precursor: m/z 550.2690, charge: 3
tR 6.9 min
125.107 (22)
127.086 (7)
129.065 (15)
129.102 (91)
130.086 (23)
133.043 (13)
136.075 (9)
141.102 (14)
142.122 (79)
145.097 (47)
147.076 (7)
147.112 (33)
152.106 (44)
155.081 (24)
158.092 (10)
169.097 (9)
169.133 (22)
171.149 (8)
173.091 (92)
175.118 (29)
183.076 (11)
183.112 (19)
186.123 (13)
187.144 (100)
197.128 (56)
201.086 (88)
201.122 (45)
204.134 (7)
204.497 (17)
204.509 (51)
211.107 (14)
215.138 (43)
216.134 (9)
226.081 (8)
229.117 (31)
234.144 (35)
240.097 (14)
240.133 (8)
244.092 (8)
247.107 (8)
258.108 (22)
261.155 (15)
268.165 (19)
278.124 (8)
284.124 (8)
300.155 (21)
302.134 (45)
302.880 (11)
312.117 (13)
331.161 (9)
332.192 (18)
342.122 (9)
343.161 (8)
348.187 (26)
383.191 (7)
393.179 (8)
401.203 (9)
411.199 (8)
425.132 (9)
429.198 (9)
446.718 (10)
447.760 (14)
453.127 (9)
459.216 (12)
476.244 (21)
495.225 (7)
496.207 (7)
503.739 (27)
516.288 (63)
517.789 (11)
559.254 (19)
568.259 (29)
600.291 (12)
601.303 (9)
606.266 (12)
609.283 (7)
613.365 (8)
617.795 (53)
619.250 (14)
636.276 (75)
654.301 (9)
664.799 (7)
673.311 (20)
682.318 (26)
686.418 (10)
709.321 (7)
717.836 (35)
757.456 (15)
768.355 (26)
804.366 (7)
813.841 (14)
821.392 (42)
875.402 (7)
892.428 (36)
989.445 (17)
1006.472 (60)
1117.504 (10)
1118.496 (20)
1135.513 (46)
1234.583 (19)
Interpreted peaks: 147.112 y1 | 234.144 y2 | 348.187 y3 | 476.244 y4 | 636.276 y5 | 821.392 y6 | 411.199 y6++ | 892.428 y7 | 446.718 y7++ | 1006.472 y8 | 503.739 y8++ | 1135.513 y9 | 568.259 y9++ | 1234.583 y10 | 617.795 y10++ | 682.318 y11++ | 717.836 y12++ | 768.355 y13++ | 215.138 b2 | 129.102 y1-H2O | 130.086 y1-NH3 | 216.134 y2-H2O | 331.161 y3-NH3 | 459.216 y4-NH3 | 619.250 y5-NH3 | 804.366 y6-NH3 | 875.402 y7-NH3 | 989.445 y8-NH3 | 495.225 y8-NH3++ | 1117.504 y9-H2O | 1118.496 y9-NH3 | 559.254 y9-H2O++ | 609.283 y10-NH3++ | 673.311 y11-H2O++ | 709.321 y12-NH3++ | 197.128 b2-H2O | 268.165 b3-H2O | 187.144 a2 | 145.097 int TA-CO | 155.081 int TA-H2O | 173.091 int TA | 183.076 int AE-H2O | 201.086 int AE | 201.122 int EV-CO | 211.107 int EV-H2O | 226.081 int EN-H2O | 229.117 int EV | 244.092 int EN | 284.124 int TAE-H2O | 300.155 int AEV | 302.134 int TAE | 343.161 int VEN | 401.203 int TAEV | 429.198 int AEVE | 133.043 imm. C(cam)
Leading candidate: LTAEVENAK(+57.02)C(+57.02)QNSK
Confidence in the match: 90%
Mods: carbamidomethylation on K9 and carbamidomethylation on C10 | Precursor mass error: -2.1 ppm | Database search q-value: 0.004 | Neutral mass: 1647.785 Da | Order taken from the database: none

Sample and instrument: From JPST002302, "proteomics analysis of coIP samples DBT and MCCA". Derived from Mus musculus. The sample: treatment: anti-MCCA antibody pull-down. Protease for the digest: trypsin. Instrument: Q Exactive, HCD.